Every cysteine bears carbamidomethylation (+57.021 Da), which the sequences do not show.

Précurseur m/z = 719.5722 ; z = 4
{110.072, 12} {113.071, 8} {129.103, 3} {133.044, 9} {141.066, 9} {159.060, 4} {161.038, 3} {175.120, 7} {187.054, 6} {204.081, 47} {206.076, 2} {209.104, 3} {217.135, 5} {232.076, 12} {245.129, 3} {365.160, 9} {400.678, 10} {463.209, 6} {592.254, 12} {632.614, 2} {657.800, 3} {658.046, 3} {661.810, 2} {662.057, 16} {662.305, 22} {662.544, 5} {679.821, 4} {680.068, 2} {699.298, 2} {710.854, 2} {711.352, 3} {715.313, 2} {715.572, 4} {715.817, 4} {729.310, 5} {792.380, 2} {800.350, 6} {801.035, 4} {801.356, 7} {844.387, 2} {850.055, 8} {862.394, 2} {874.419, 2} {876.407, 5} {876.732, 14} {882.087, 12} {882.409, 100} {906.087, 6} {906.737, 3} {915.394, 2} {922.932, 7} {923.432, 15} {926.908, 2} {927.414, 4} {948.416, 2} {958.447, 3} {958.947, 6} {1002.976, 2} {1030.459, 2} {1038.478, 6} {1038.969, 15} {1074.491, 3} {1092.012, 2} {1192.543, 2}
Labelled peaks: 175.120 is y1 | 463.209 is y3 | 592.254 is y4 | 729.310 is y5 | 365.160 is y5++ | 800.350 is y6 | 400.678 is y6++ | 699.298 is y12++ | 926.908 is y15++ | 232.076 is b2 | 133.044 is a1 | 204.081 is a2 | 715.313 is precursor-NH3++++ | 792.380 is internal PFYNNR | 110.072 is immonium H | 927.414 is y15++ 13C
Likeliest peptide: CAPFYNNRPW(ox)RPAEGQDAHECQR (prob. 25%) / CAP(ox)FYNNRPWRPAEGQDAHECQR (prob. 5%) / CAPFYNNRP(ox)WRPAEGQDAHECQR (prob. 5%) / none of these (prob. 65%)
Same sequence; the site is what is uncertain.
Measured neutral mass: 2874.260 Da

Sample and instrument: Source organism: Homo sapiens. Protein digestion was performed with trypsin. The experiment used Q Exactive HF as its mass spectrometer.